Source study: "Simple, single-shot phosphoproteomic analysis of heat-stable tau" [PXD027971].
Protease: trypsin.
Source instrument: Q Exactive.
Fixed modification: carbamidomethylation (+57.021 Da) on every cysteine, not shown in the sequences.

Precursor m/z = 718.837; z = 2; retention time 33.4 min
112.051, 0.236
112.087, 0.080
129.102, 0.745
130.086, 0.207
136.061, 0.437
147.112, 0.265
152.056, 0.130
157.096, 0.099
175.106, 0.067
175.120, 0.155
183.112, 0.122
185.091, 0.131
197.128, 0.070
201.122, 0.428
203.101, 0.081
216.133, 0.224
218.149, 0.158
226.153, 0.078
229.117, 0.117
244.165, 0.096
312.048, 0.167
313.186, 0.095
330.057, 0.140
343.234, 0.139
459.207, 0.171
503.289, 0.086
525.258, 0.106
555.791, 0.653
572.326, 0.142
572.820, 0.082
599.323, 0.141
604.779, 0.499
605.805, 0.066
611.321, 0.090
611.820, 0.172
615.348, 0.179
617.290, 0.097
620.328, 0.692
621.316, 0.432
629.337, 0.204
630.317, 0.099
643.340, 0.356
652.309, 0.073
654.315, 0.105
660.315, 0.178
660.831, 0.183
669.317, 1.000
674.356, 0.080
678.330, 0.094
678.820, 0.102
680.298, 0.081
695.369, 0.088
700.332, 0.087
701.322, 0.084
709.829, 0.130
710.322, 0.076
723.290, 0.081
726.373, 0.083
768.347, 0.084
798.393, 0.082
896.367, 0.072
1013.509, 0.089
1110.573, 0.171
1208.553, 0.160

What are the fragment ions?
129.102,y1-18
130.086,y1-17
147.112,y1
201.122,a2
229.117,b2
313.186,internal PSK
343.234,y3
555.791,y10-98^2
604.779,y10^2
654.315,y11^2
709.829,precursor-18^2
710.322,precursor-17^2
798.393,y7-98
896.367,y7
1013.509,y9-98
1110.573,y10-98
1208.553,y10

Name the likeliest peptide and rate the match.
EVPSKEEQS(+79.97)PVK
Certainty: 0.95

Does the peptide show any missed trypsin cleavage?
The count is 1, after K5.